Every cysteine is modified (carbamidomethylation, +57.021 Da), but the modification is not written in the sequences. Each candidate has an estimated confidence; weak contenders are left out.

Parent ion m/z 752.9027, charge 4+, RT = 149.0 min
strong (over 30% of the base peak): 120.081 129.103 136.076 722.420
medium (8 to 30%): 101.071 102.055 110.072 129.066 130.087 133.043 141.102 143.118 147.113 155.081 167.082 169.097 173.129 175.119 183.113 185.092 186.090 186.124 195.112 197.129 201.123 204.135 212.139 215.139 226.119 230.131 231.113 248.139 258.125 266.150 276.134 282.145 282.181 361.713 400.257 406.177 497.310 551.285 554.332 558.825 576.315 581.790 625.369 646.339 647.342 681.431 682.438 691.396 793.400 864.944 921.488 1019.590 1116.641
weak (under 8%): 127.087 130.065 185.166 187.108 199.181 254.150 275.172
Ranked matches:
- QFFLQFHFKM(+15.99)EKPPAPPSLPAGPPGVK	very likely
Error: +1.1 ppm
Matched intensity: 70%
Protein match: Splicing factor 3A subunit 2 (SF3A2, Q15428)
Location: 205-231
Species: Homo sapiens
Neutral mass: 3007.582 Da
Order not shown by the fragments: Q1-F2, F3-K12, P13-A15, P17-L19, P24-V26
Matched peaks: 147.113 y1; 400.257 y4; 497.310 y5; 554.332 y6; 625.369 y7; 722.420 y8; 361.713 y8++; 1019.590 y11; 1116.641 y12; 558.825 y12++; 691.396 y15++; 276.134 b2; 129.103 y1-H2O; 130.087 y1-NH3; 258.125 b2-H2O; 406.177 b3-NH3; 646.339 b5-H2O; 793.400 b6-H2O; 101.071 a1; 248.139 a2; 127.087 int(GP-CO); 129.066 int(AG); 141.102 int(PA-CO); 155.081 int(GP); 167.082 int(PS-H2O); 169.097 int(PA); 173.129 int(SL-CO); 183.113 int(SL-H2O); 185.092 int(PS); 195.112 int(PP); 201.123 int(SL); 226.119 int(PAG); 254.150 int(PGV); 266.150 int(PPA); 282.145 int(PPS); 282.181 int(LPA); 102.055 immonium E; 110.072 immonium H; 120.081 immonium F

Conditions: Sample source (organism): Homo sapiens. Sample details: material: peripheral blood mononuclear cells; treatment: inflammatory stimulation; extract: nuclear proteins; method: Q Exactive LC-MS/MS. Protein digestion was performed with trypsin. Fragmentation was done with HCD.